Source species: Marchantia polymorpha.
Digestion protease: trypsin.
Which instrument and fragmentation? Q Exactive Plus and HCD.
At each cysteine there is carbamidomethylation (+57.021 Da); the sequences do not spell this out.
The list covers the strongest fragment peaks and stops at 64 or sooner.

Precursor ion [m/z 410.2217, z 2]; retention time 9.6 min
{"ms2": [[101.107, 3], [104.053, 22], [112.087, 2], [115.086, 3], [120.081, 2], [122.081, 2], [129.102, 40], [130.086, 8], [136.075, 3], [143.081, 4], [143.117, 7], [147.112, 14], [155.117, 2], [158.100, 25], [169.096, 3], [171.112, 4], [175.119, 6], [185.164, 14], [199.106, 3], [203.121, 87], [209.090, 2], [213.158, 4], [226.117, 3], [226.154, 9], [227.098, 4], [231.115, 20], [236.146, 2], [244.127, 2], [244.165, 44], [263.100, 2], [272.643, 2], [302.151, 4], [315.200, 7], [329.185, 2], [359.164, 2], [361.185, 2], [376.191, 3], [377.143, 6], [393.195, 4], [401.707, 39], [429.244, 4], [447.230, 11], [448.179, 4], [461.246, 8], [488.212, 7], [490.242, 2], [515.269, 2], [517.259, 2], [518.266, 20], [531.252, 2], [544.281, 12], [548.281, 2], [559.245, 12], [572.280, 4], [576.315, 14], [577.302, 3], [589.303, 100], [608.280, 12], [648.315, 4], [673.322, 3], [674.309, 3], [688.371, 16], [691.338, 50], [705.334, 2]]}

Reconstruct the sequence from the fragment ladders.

A precursor at m/z 410.2217 with charge 2+ means a neutral mass of 818.429 Da.

y series, C-terminal residue first, counted from water plus a proton (19.018):
y1 147.112: +128.094 = K
y2 244.165: +97.053 = P
y3 315.200: +71.035 = A
y4 429.244: +114.044 = N
y5 576.315: +147.071 = F
y6 691.338: +115.023 = D
Intact peptide (MH+) less the final y ion: 128.10 = K

The b ladder begins at 1.007 (a proton) and is read from the N-terminus:
b2 244.127: +243.120 = a gap that could be D + K, or G + W, or R + S
b? 673.322: +429.195 = a gap that this step does not resolve
From the end of the b ladder to the whole peptide (MH+, less water): 128.10 = K

For the matched peptide, KDFNAPK, the calculated mass is 818.429 Da.

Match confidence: near certain, 99%
Annotated peaks:
| m/z | ion |
|---|---|
| 147.112 | y(1) |
| 244.165 | y(2) |
| 315.200 | y(3) |
| 429.244 | y(4) |
| 576.315 | y(5) |
| 691.338 | y(6) |
| 244.127 | b(2) |
| 673.322 | b(6) |
| 129.102 | y(1)-H2O |
| 130.086 | y(1)-NH3 |
| 226.154 | y(2)-H2O |
| 674.309 | y(6)-NH3 |
| 226.117 | b(2)-H2O |
| 227.098 | b(2)-NH3 |
| 488.212 | b(4)-NH3 |
| 559.245 | b(5)-NH3 |
| 101.107 | a(1) |
| 401.707 | parent-NH3++ |
| 377.143 | internal DFN |
| 448.179 | internal DFNA |
| 120.081 | F immonium |